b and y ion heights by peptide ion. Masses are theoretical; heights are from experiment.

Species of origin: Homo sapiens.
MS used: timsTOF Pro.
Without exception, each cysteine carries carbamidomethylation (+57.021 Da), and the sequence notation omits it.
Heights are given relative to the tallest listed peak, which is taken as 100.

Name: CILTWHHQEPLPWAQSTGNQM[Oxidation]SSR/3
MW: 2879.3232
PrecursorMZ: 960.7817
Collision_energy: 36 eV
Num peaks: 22
349.183 14 y_3
387.206 45 b_3
556.243 69 y_10 2+
624.277 85 y_5
651.806 68 b_10 2+
708.348 64 b_11 2+
733.328 73 y_13 2+
795.341 73 y_7
849.914 67 b_13 2+
885.433 42 b_14 2+
896.389 40 y_8
902.918 32 y_16 2+
949.462 59 b_15 2+
966.947 100 y_17 2+
983.421 38 y_9
992.978 71 b_16 2+
1076.509 33 b_8
1111.480 32 y_10
1182.517 33 y_11
1205.552 41 b_9
1304.111 71 y_22 2+
1465.649 47 y_13

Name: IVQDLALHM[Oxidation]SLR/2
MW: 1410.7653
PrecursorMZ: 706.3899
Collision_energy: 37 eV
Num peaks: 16
213.160 47 b_2
288.203 28 y_2
341.218 50 b_3
375.235 28 y_3
456.245 81 b_4
522.270 39 y_4
569.329 62 b_5
640.366 63 b_6
659.329 100 y_5
772.413 44 y_6
843.451 60 y_7
890.509 22 b_8
956.535 42 y_8
1071.562 35 y_9
1199.620 30 y_10
1298.688 31 y_11

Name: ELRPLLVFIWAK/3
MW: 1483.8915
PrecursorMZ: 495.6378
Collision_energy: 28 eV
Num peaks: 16
218.150 56 y_2
332.694 24 y_5 2+
382.229 8 y_6 2+
399.235 49 b_3
404.229 73 y_3
495.313 55 y_8 2+
517.313 40 y_4
609.372 84 b_5
621.890 46 y_10 2+
664.382 100 y_5
678.432 34 y_11 2+
722.456 94 b_6
763.450 54 y_6
821.524 38 b_7
876.534 35 y_7
968.593 7 b_8

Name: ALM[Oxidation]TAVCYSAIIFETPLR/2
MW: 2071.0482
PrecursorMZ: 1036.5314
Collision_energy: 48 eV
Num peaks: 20
288.203 39 y_2
332.164 65 b_3
385.256 100 y_3
433.212 26 b_4
486.303 42 y_4
504.249 80 b_5
603.317 82 b_6
615.346 42 y_5
762.414 59 y_6
763.348 45 b_7
875.499 18 y_7
926.411 42 b_8
988.583 45 y_8
1013.443 19 b_9
1059.620 35 y_9
1084.480 35 b_10
1146.652 36 y_10
1309.715 39 y_11
1469.746 40 y_12
1568.814 20 y_13

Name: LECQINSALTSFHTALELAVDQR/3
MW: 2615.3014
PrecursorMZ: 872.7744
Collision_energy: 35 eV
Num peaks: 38
243.134 100 b_2
303.178 53 y_2
403.165 71 b_3
418.204 47 y_3
517.273 59 y_4
531.223 64 b_4
558.306 35 y_10 2+
588.310 34 y_5
626.836 53 y_11 2+
644.307 67 b_5
700.370 47 y_12 2+
701.394 27 y_6
743.886 22 y_13 2+
751.359 9 b_13 2+
758.350 44 b_6
794.410 36 y_14 2+
830.437 23 y_7
837.401 8 b_15 2+
845.382 67 b_7
850.952 51 y_15 2+
886.471 44 y_16 2+
893.943 38 b_16 2+
916.419 30 b_8
929.987 58 y_17 2+
943.521 28 y_8
987.008 77 y_18 2+
1014.558 23 y_9
1015.007 19 b_18 2+
1043.550 50 y_19 2+
1050.525 20 b_19 2+
1100.059 31 b_20 2+
1107.579 44 y_20 2+
1115.605 23 y_10
1187.595 70 y_21 2+
1221.602 40 b_22 2+
1252.664 47 y_11
1399.733 21 y_12
1486.765 26 y_13

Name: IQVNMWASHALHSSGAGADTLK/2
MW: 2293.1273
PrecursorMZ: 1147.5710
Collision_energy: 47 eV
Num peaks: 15
361.245 79 y_3
455.261 55 b_4
476.271 62 y_4
586.302 60 b_5
604.330 12 y_6
675.367 45 y_7
732.389 33 y_8
819.421 65 y_9
843.418 100 b_7
906.453 47 y_10
1043.512 11 y_11
1138.546 58 b_10
1156.596 25 y_12
1227.633 47 y_13
1251.630 94 b_11

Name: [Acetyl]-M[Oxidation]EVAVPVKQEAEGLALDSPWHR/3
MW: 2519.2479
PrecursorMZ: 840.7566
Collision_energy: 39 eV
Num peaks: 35
319.096 32 b_2
341.675 35 y_5 2+
418.164 100 b_3
489.201 59 b_4
491.249 22 y_8 2+
520.776 21 b_9 2+
547.791 31 y_9 2+
576.301 33 y_10 2+
585.297 24 b_10 2+
588.270 39 b_5
595.310 34 y_4
620.816 30 b_11 2+
640.823 46 y_11 2+
682.342 36 y_5
685.337 24 b_12 2+
713.848 39 b_13 2+
770.390 25 b_14 2+
784.391 13 b_7
797.369 46 y_6
868.939 19 y_15 2+
910.453 53 y_7
967.000 44 y_17 2+
981.490 35 y_8
1016.534 27 y_18 2+
1040.545 17 b_9
1052.053 37 y_19 2+
1094.574 10 y_9
1101.587 25 y_20 2+
1151.596 15 y_10
1166.108 30 y_21 2+
1169.587 11 b_10
1240.624 5 b_11
1351.675 21 y_12
1369.667 10 b_12
1426.688 18 b_13

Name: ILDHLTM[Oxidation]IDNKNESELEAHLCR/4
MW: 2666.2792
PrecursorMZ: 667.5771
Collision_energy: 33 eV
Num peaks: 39
293.150 55 y_4 2+
328.668 37 y_5 2+
335.150 61 y_2
342.202 28 b_3
393.190 41 y_6 2+
420.718 39 b_7 2+
448.234 92 y_3
449.732 65 y_7 2+
479.261 25 b_4
514.253 52 y_8 2+
534.773 72 b_9 2+
557.769 48 y_9 2+
585.293 41 y_4
591.795 36 b_10 2+
592.345 25 b_5
622.290 61 y_10 2+
656.330 100 y_5
679.312 47 y_11 2+
693.393 38 b_6
743.359 37 y_12 2+
777.385 50 b_13 2+
785.372 61 y_6
800.381 33 y_13 2+
840.428 48 b_7
857.894 41 y_14 2+
885.422 39 b_15 2+
898.456 33 y_7
914.436 43 y_15 2+
953.512 6 b_8
987.954 48 y_16 2+
1006.486 53 b_17 2+
1027.499 34 y_8
1038.478 65 y_17 2+
1068.539 29 b_9
1095.020 42 y_18 2+
1114.531 38 y_9
1182.582 18 b_10
1243.574 6 y_10
1553.763 16 b_13

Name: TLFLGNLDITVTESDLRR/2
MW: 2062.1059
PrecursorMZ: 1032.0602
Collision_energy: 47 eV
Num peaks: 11
362.207 82 b_3
444.304 80 y_3
532.313 80 b_5
646.356 15 b_6
646.363 35 y_5
759.440 44 b_7
775.406 100 y_6
874.467 79 b_8
975.522 91 y_8
1076.569 44 y_9
1189.654 42 y_10

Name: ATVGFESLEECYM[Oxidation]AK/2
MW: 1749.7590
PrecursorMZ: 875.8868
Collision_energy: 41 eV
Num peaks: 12
329.182 100 b_4
365.185 85 y_3
476.250 86 b_5
528.249 11 y_4
605.293 15 b_6
692.325 38 b_7
805.409 10 b_8
817.322 34 y_6
934.452 10 b_9
946.365 50 y_7
1059.448 52 y_8
1146.481 50 y_9

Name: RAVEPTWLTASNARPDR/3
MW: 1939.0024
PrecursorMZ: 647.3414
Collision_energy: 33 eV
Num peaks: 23
387.199 45 y_3
443.728 40 y_8 2+
456.257 91 b_4
477.264 62 b_8 2+
494.252 66 y_9 2+
550.794 53 y_10 2+
553.309 37 b_5
643.834 29 y_11 2+
654.357 100 b_6
728.380 8 y_6
742.884 41 y_13 2+
777.413 46 b_14 2+
807.405 27 y_14 2+
815.412 37 y_7
840.436 32 b_7
883.453 32 b_16 2+
886.449 9 y_8
892.458 70 y_16 2+
953.520 26 b_8
987.497 8 y_9
1054.568 33 b_9
1125.605 35 b_10
1387.708 43 y_12

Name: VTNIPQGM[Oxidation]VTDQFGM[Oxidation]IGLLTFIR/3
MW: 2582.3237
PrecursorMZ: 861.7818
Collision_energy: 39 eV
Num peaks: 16
288.203 95 y_2
315.166 100 b_3
428.250 90 b_4
435.271 60 y_3
536.319 55 y_4
649.403 13 y_5
710.383 34 b_7
762.487 13 y_6
819.509 72 y_7
932.593 40 y_8
956.487 60 b_9
1057.535 36 b_10
1078.548 55 y_19 2+
1079.628 40 y_9
1136.650 24 y_10
1504.710 60 b_14

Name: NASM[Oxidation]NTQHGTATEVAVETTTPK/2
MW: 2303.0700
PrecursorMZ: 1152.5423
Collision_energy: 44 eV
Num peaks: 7
244.166 84 y_2
446.261 58 y_4
547.309 100 y_5
635.245 54 b_6
676.351 14 y_6
900.363 41 b_8
1359.559 39 b_13

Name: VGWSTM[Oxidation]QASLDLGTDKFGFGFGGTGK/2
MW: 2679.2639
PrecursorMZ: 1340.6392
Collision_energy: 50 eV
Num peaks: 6
419.225 61 y_5
566.293 61 y_6
827.405 72 y_9
877.387 75 b_8
974.473 91 y_10
1192.530 100 b_11